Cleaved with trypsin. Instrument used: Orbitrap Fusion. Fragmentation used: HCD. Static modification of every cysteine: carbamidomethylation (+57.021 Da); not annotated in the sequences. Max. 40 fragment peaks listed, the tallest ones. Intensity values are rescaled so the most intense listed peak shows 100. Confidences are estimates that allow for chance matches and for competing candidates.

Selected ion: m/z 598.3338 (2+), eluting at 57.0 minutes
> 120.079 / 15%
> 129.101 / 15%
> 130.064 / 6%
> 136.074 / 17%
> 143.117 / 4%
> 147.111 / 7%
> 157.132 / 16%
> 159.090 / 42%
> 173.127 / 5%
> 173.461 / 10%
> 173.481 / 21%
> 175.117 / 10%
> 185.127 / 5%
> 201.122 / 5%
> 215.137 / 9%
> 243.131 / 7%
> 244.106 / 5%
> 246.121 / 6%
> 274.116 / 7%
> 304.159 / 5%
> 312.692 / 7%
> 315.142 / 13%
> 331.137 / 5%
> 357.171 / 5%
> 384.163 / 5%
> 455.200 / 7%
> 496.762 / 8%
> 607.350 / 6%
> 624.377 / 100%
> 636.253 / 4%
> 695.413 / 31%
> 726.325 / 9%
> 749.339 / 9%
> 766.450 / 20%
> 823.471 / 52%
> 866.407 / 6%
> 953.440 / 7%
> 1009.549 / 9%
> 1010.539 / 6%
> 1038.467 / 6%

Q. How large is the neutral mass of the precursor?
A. A neutral mass of 1194.653 Da follows from (m/z − 1.00728) × 2.

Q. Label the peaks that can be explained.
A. 624.377 (y6); 823.471 (y9); 159.090 (immonium W); 695.413 (y7); 766.450 (y8); 315.142 (int WGA); 175.117 (y1); 1009.549 (y10); 496.762 (y10-NH3++); 274.116 (int SW); 312.692 (y6++); 246.121 (int SW-CO); 607.350 (y6-NH3); 331.137 (int SWG); 244.106 (int WG)

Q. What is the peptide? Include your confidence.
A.
1. VSWGAAPGPVVR, very high, 99%

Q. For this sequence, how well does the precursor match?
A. The m/z should be 598.3327 in theory, so the error is +1.8 ppm.